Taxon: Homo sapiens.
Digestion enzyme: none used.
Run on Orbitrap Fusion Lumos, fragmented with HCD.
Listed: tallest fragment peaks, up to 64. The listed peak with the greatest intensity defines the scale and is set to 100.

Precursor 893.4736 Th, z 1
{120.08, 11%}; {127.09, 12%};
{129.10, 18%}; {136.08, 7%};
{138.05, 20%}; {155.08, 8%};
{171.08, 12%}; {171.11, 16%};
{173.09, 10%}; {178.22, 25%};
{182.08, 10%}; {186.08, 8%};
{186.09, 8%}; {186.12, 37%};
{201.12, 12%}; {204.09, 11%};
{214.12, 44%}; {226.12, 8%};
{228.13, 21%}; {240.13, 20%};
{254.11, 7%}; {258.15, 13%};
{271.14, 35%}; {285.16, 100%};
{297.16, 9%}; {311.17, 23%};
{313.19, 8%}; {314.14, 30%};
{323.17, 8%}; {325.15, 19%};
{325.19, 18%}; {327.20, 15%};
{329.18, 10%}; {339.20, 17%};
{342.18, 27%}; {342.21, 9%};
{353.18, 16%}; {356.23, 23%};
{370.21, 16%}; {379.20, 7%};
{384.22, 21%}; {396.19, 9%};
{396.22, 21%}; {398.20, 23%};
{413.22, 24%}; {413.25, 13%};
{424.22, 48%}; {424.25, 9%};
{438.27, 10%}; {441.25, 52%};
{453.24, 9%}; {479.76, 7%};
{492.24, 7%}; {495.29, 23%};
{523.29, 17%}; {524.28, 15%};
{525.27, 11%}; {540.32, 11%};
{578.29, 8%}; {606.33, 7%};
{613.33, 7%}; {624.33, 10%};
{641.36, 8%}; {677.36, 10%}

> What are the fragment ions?
- 182.08: y1 +Y
- 171.11: b2 +AV
- 285.16: b3 +N
- 384.22: b4 +V
- 441.25: b5 +G
- 540.32: b6 +V
- 641.36: b7 +T
- 492.24: y5-H2O
- 424.22: b5-NH3
- 523.29: b6-NH3
- 624.33: b7-NH3
- 356.23: a4
- 413.25: a5
- 240.13: internal GVT-H2O
- 258.15: internal GVT
- 271.14: internal NVG
- 313.19: internal VNV
- 329.18: internal GVTA
- 370.21: internal VNVG
- 136.08: imm Y

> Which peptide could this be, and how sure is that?
AVNVGVTAY - confident